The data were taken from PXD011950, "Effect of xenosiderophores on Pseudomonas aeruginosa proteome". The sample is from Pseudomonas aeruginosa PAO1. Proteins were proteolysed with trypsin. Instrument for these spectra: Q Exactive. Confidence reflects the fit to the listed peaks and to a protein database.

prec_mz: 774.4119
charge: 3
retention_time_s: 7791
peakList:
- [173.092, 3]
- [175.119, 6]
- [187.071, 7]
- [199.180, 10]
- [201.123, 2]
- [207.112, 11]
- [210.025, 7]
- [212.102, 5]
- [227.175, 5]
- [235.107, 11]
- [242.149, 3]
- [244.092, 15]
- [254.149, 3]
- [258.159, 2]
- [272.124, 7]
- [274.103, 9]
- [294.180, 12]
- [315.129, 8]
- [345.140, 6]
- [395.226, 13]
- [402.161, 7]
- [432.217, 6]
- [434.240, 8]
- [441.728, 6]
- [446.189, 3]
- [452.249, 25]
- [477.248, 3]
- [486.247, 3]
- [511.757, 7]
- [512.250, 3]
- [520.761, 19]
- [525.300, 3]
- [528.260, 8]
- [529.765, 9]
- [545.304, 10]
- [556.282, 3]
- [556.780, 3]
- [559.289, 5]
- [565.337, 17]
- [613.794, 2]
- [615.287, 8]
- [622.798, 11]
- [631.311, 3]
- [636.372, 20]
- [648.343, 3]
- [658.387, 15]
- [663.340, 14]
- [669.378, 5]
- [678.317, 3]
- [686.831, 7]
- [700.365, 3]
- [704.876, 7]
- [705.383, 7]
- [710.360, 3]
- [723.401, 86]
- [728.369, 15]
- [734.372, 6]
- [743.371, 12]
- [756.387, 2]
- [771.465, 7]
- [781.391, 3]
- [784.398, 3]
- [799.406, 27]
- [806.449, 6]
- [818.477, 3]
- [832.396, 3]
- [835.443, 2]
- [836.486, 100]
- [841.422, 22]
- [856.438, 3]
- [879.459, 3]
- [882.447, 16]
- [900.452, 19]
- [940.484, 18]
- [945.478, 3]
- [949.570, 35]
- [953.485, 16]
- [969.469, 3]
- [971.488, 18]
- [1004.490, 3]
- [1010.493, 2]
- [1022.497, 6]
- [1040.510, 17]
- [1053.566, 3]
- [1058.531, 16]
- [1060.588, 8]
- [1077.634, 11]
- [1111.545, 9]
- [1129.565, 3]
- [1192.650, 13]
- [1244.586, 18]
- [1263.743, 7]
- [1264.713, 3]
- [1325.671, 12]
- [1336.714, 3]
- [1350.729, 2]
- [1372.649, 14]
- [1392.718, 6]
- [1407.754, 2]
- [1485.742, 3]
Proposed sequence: AYVGHSLATASADQLISALGTFK, high
PTMs: none | Chemical formula: C104H165N27O33 | Monoisotopic mass: 2320.2063 Da | Precursor mass error: +3.3 ppm | Matched intensity: 76% | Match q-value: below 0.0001 | Organism: Pseudomonas aeruginosa | Stretches of unproven order: A1-Y2, V3-H5, F22-K23
Fragment ions: 173.092 [int AT], 187.071 [int AD], 199.180 [int LI-CO], 201.123 [int SL], 207.112 [a2], 227.175 [int LI], 235.107 [b2], 242.149 [int QL], 244.092 [int DQ], 274.103 [int SAD], 294.180 [y2], 315.129 [int ADQ], 345.140 [int ASAD], 395.226 [y3], 402.161 [int SADQ], 434.240 [y4-H2O], 441.728 [b9-H2O(2+)], 452.249 [y4], 477.248 [b10-H2O(2+)], 486.247 [b10(2+)], 520.761 [b11-H2O(2+)], 528.260 [b5], 529.765 [b11(2+)], 556.282 [b12-H2O(2+)], 556.780 [b12-H2O(2+) 13C], 565.337 [y5], 613.794 [b13-H2O(2+)], 615.287 [b6], 622.798 [b13(2+)], 636.372 [y6], 678.317 [b14-NH3(2+)], 686.831 [b14(2+)], 705.383 [y7-H2O], 710.360 [b7-H2O], 723.401 [y7], 728.369 [b7], 734.372 [b15-H2O(2+)], 743.371 [b15(2+)], 781.391 [b8-H2O], 799.406 [b8], 818.477 [y8-H2O], 836.486 [y8], 882.447 [b9-H2O], 900.452 [b9], 949.570 [y9], 953.485 [b10-H2O], 971.488 [b10], 1040.510 [b11-H2O], 1058.531 [b11], 1060.588 [y10-NH3], 1077.634 [y10], 1111.545 [b12-H2O], 1129.565 [b12], 1192.650 [y11], 1244.586 [b13], 1350.729 [y13], 1372.649 [b14], 1485.742 [b15]